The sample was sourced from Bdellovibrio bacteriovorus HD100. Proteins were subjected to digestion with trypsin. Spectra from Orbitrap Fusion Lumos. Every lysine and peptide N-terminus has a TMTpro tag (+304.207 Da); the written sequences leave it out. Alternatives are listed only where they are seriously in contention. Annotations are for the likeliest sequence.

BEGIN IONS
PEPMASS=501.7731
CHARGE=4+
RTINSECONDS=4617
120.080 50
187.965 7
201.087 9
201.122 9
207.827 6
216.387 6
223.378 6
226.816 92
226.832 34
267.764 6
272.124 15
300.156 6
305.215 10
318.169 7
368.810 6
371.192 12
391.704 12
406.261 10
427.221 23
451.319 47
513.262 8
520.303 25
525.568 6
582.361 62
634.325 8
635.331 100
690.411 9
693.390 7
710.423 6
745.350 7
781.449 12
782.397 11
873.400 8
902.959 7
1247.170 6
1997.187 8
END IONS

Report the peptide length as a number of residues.
Its length is 13 residues.

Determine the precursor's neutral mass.
2003.063 Da. Working: subtract the proton mass 1.00728 from the m/z, then multiply by 4.

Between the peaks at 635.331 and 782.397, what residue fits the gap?
A residue mass of 147.068, that of phenylalanine (F), matches the observed gap of 147.066.

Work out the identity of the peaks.
451.319 -> y1, 582.361 -> y2, 710.423 -> y3, 781.449 -> y4, 406.261 -> b1, 520.303 -> b2, 635.331 -> b3, 782.397 -> b4, 693.390 -> y3-NH3, 201.087 -> AE internal, 272.124 -> AAE internal, 300.156 -> AEV internal, 371.192 -> AAEV internal, 120.080 -> imm(F), 305.215 -> tag ion

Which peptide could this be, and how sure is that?
TNDFAAEVAAQMK
Probability correct: 99%

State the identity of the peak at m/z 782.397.
You are looking at b4 at m/z 782.397, which corresponds to the first 4 residues (TNDF), charge 1+.

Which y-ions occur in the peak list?
y1, y2, y3 and y4.

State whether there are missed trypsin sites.
The peptide contains none.